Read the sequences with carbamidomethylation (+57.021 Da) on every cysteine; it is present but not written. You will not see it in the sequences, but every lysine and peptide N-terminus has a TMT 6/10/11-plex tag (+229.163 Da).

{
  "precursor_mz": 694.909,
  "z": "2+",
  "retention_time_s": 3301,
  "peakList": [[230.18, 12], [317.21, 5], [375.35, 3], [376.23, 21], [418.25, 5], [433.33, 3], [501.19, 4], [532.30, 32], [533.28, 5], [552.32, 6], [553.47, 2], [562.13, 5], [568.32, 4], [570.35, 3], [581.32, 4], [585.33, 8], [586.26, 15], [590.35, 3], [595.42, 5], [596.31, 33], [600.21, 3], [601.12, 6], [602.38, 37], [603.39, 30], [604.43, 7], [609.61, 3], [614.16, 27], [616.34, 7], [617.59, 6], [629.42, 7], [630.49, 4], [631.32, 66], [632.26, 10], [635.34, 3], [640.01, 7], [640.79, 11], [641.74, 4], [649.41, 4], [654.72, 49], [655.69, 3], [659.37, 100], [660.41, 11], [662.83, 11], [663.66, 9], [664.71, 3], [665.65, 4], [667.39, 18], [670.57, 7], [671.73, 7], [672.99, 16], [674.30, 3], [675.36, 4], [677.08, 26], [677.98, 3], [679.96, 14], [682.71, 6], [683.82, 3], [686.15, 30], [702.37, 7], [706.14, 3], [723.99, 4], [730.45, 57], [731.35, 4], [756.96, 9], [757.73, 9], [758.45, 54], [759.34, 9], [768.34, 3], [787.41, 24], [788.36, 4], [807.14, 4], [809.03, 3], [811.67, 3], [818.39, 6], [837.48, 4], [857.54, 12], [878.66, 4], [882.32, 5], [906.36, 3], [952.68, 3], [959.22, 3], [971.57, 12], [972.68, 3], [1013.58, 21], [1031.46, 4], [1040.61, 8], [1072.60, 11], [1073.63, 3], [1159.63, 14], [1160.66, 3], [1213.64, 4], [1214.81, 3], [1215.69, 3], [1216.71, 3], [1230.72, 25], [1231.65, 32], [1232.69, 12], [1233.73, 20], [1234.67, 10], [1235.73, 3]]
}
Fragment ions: y4 = 659.37, b4 = 631.32, b5 = 730.45, y5 = 758.45, y3 = 602.38, b3 = 532.30, precursor-H2O++ = 686.15, b6 = 787.41, b8 = 1013.58, y1 = 376.23, y7 = 971.57, y6 = 857.54, y4 isotope = 660.41, y8 = 1072.60, b4 isotope = 632.26, y5 isotope = 759.34, y3-NH3 = 585.33, b2 = 418.25, b1 = 317.21, b3 isotope = 533.28, b6 isotope = 788.36, b5 isotope = 731.35, y8 isotope = 1073.63, y7 isotope = 972.68
ID: STNVVGPEK (prob. 99%)
Mods: only the fixed ones | Chemical formula: C55[13C]8H107N13[15N]2O19 | Explained intensity: 46% | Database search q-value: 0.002 | Neutral mass: 1387.803 Da | Residues whose order the peaks leave open: P7-E8

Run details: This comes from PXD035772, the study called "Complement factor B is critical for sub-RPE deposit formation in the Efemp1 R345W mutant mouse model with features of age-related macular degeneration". This one is from Mus musculus. Digestion of the proteins employed trypsin. Mass spectrometer Orbitrap Fusion Lumos, fragmentation CID. Low-resolution MS/MS; allow 0.5 m/z on fragment masses.